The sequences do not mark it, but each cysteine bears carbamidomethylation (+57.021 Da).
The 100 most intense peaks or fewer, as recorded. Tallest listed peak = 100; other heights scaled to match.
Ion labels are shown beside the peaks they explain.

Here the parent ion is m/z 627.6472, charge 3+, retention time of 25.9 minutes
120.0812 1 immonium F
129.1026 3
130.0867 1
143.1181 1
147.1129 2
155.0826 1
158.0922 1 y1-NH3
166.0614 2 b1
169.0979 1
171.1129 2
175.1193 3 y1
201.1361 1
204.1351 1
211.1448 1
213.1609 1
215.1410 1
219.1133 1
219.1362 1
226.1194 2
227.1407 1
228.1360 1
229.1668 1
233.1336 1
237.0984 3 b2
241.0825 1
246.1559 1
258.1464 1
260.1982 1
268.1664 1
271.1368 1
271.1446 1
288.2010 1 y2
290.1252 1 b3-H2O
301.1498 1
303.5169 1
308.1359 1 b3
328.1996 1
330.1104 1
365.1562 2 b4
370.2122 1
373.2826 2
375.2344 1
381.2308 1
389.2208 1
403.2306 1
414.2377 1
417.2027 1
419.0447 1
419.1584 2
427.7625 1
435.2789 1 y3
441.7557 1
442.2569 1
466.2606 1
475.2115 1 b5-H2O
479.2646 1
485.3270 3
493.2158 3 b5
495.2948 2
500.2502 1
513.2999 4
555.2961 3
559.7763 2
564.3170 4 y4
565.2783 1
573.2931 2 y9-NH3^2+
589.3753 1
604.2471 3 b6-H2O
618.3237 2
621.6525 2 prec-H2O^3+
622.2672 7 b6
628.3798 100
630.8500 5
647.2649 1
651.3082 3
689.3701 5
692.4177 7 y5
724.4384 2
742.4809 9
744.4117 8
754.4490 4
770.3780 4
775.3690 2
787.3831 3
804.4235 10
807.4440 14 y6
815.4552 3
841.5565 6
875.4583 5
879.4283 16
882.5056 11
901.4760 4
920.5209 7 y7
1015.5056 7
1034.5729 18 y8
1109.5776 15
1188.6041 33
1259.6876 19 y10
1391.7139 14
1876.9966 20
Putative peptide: (fo)-HAAGQEPQNIDKEFLR (high)
Modifications: formylation on the N-terminus
Monoisotopic mass: 1879.9177 Da
Matched intensity: 22%
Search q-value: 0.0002
From protein: Phosphoribosylaminoimidazole-succinocarboxamide synthase, chloroplastic (CHLRE_03g202113v5, A8JBQ5)
Observed mass: 1879.920 Da

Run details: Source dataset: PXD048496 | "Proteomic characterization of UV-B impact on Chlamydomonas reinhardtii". Species: Chlamydomonas reinhardtii. Sample details: material: cells, membrane-enriched pellet; treatment: UV-B; time: 16 h; medium: High Salt Medium. The sample was digested using trypsin. Instrument = Q Exactive HF.